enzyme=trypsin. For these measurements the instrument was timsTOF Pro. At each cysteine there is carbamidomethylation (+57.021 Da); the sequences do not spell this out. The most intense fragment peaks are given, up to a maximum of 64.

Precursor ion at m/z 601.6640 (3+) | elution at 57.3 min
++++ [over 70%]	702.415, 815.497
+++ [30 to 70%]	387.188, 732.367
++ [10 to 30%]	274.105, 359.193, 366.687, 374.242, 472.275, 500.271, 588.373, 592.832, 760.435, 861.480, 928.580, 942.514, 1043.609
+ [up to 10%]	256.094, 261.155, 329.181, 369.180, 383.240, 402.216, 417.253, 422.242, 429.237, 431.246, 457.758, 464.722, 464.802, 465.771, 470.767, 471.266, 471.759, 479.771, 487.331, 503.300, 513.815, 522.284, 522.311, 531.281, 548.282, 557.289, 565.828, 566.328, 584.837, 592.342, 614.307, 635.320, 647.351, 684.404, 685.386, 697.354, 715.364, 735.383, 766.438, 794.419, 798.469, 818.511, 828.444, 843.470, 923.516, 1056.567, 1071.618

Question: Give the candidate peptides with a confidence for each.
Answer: YRDLVITPIPSFPER, 0.99

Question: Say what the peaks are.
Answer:
732.367  y6
861.480  b7
366.687  y6(2+)
760.435  b6
942.514  y8
647.351  b5
431.246  b7(2+)
843.470  b7-H2O
635.320  y5
479.771  b8(2+)
1071.618  b9
422.242  b7-H2O(2+)
522.284  y9(2+)
470.767  b8-H2O(2+)
471.759  y8(2+)
584.837  b10(2+)
548.282  b4